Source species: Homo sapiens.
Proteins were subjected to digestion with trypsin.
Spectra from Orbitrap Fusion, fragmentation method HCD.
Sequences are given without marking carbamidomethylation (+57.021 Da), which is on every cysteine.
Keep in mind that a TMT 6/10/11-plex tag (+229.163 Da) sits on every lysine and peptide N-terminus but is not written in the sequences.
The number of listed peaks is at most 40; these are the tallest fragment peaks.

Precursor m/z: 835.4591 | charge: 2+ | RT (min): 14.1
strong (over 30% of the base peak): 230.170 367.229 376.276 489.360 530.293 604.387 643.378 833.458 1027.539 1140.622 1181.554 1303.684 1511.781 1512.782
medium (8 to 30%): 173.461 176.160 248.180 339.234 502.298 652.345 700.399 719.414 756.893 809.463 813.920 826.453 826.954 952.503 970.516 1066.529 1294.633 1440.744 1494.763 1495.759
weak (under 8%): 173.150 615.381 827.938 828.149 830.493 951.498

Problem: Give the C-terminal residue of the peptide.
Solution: Lysine, written K.

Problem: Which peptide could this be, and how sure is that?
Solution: HYLGHNDDIK [very high]

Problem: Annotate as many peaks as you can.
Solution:
230.170 intact tag
339.234 a1
367.229 b1
376.276 y1
489.360 y2
502.298 a2
530.293 b2
604.387 y3
615.381 a3
643.378 b3
652.345 y9++
700.399 b4
719.414 y4
826.453 p-H2O++
826.954 p-H2O++ isotope
833.458 y5
951.498 b6
952.503 y6-H2O
970.516 y6
1027.539 y7
1066.529 b7
1140.622 y8
1181.554 b8
1294.633 b9
1303.684 y9

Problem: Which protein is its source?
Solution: Echinoderm microtubule-associated protein-like 2 (EML2, O95834), residues 100 to 109.

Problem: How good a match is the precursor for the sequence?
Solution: Since the calculated m/z is 835.4568, the error works out to +2.8 ppm.

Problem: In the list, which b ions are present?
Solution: b1, b2, b3, b4, b6, b7, b8 and b9.